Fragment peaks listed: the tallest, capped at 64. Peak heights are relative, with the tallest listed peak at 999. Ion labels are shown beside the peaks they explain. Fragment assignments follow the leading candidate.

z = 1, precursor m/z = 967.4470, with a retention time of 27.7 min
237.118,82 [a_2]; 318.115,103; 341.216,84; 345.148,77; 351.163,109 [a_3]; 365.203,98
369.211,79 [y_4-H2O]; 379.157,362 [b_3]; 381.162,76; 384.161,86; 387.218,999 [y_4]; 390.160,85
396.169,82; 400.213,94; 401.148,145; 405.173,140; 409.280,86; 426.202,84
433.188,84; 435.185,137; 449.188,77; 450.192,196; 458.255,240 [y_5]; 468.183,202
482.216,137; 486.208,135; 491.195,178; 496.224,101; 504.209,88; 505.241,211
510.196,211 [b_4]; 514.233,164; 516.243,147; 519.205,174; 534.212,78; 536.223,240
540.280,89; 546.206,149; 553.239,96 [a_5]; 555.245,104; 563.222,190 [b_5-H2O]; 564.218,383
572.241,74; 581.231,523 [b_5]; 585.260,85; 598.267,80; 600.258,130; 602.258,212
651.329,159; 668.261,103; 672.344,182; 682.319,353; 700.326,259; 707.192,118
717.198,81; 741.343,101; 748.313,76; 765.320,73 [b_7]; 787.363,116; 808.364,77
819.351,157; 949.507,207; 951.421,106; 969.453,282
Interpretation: TYNMAPSAL (prob. 0.99)
Molecular formula: C42H66N10O14S; Matched intensity: 29%; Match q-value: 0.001; Source protein: Endoplasmic reticulum membrane sensor NFE2L1 (NFE2L1, Q14494); Protein positions: 576-584
Another precursor seems to contribute: AMDPVSVSY (1+, m/z 968.43): b_5 514.233, y_6 651.329, b_7 700.326, b_8 787.363

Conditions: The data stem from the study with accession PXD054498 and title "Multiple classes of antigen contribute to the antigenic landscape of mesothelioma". Sample source (organism): Homo sapiens. These peptides were analyzed without prior protease digestion. The experiment used Bruker Daltonics timsTOF series as its mass spectrometer.